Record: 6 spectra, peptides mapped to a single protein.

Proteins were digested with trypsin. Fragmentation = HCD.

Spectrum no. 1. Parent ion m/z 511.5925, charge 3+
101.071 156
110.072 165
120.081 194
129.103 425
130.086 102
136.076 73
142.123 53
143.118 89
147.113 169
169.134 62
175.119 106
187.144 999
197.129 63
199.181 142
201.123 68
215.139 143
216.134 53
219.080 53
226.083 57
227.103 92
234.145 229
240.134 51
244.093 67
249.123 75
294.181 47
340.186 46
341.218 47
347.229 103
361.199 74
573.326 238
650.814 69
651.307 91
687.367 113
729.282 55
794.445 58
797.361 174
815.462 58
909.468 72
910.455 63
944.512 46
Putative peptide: TLQDMEKNPELSK 99%
Matched peaks:
- immonium Q, 101.071
- y1-18, 129.103
- y1-17, 130.086
- y1, 147.113
- a2, 187.144
- b2-18, 197.129
- LS internal, 201.123
- b2, 215.139
- y2-18, 216.134
- PE internal, 227.103
- y2, 234.145
- QD internal, 244.093
- PEL internal, 340.186
- y3, 347.229
- y5, 573.326
- y11-18^2+, 650.814
- y11-17^2+, 651.307
- y6, 687.367
- y7, 815.462
- y8, 944.512

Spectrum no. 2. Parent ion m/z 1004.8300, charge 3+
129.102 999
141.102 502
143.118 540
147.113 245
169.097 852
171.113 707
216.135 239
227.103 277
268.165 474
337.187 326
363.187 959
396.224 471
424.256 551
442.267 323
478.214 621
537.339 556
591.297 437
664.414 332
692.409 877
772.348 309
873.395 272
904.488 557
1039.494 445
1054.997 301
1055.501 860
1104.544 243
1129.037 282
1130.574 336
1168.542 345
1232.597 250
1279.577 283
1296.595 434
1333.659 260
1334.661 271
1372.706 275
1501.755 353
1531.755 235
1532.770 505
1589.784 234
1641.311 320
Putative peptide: AVLGTIHPDPEIEESKQETSM[+15.9949]ILDSEK 99%
Matched peaks:
- y1-18, 129.102
- a2, 143.118
- y1, 147.113
- b2, 171.113
- SK internal, 216.135
- PE internal, 227.103
- y3, 363.187
- b5-18, 424.256
- b5, 442.267
- y4, 478.214
- b6-18, 537.339
- y5, 591.297
- a7, 664.414
- b7, 692.409
- b9, 904.488
- y9, 1039.494
- y18^2+, 1054.997
- y10-64, 1104.544
- b11, 1130.574
- y10, 1168.542
- y11-64, 1232.597
- y11-17, 1279.577
- y11, 1296.595
- b13, 1372.706
- b14, 1501.755

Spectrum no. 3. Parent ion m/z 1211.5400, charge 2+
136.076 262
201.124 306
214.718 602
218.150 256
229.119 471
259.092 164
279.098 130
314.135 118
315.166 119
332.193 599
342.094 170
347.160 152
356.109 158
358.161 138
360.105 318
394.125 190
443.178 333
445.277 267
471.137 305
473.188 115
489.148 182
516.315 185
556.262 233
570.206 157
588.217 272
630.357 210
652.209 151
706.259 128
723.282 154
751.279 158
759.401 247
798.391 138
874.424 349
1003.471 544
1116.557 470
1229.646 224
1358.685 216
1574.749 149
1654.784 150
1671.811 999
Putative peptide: VEEDDYPSEELLEDENAINAK 99%
Matched peaks:
- immonium Y, 136.076
- a2, 201.124
- y2, 218.150
- b2, 229.119
- EE internal, 259.092
- DY internal, 279.098
- PSE internal, 314.135
- y3-17, 315.166
- y3, 332.193
- EDD-18 internal, 342.094
- b3, 358.161
- EDD internal, 360.105
- DDY internal, 394.125
- PSEE internal, 443.178
- y4, 445.277
- b4, 473.188
- EEDD internal, 489.148
- y5, 516.315
- PSEEL internal, 556.262
- b5-18, 570.206
- b5, 588.217
- y6, 630.357
- a6, 723.282
- b6, 751.279
- y7, 759.401
- y8, 874.424
- y9, 1003.471
- y10, 1116.557
- y11, 1229.646
- y12, 1358.685
- y14, 1574.749
- y15-17, 1654.784
- y15, 1671.811

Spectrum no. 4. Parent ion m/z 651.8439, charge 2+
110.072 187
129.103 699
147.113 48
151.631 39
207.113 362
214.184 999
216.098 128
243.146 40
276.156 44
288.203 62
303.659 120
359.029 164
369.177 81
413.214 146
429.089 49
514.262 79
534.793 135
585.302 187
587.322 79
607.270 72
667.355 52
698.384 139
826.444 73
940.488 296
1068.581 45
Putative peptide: SFKNQIATHEK 99%
Matched peaks:
- immonium H, 110.072
- y1-18, 129.103
- y1, 147.113
- a2, 207.113
- KN internal, 243.146
- y2, 276.156
- y3, 413.214
- y4, 514.262
- y9^2+, 534.793
- y5, 585.302
- y6, 698.384
- y7, 826.444
- y8, 940.488
- y9, 1068.581

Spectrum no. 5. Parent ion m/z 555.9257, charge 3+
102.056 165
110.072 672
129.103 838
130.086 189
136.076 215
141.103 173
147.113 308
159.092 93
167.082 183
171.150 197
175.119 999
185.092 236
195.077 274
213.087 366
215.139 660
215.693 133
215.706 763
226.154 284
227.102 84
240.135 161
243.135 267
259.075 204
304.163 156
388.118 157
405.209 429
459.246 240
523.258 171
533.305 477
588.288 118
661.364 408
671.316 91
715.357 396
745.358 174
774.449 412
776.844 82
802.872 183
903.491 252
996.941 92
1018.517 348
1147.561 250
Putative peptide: IEEM[+15.9949]EDELQKTER 99%
Matched peaks:
- immonium E, 102.056
- y1, 175.119
- a2, 215.139
- b2, 243.135
- y2, 304.163
- y3, 405.209
- y4, 533.305
- y5, 661.364
- y6, 774.449
- y12^2+, 776.844
- y7, 903.491
- y8, 1018.517
- y9, 1147.561

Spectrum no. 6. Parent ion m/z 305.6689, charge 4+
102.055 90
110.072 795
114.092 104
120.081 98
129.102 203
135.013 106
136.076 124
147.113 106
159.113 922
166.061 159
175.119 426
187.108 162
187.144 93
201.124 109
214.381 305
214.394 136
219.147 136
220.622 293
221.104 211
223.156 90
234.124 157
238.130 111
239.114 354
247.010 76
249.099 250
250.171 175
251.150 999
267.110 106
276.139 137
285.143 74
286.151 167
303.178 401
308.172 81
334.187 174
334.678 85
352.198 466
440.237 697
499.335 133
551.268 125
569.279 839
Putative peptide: LHTLSVEHQR 99%
Matched peaks:
- immonium E, 102.055
- immonium H, 110.072
- SV-28 internal, 159.113
- y1, 175.119
- SV internal, 187.108
- LS internal, 201.124
- y3^2+, 220.622
- HT-18 internal, 221.104
- a2, 223.156
- HT internal, 239.114
- EH-18 internal, 249.099
- b2, 251.150
- EH internal, 267.110
- y4-18^2+, 276.139
- y4^2+, 285.143
- y2-17, 286.151
- y2, 303.178
- b3-18, 334.187
- y5^2+, 334.678
- b3, 352.198
- y3, 440.237
- y4-18, 551.268
- y4, 569.279

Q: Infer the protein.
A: Transport and Golgi organization protein 1 homolog (MIA3, Q5JRA6, Homo sapiens).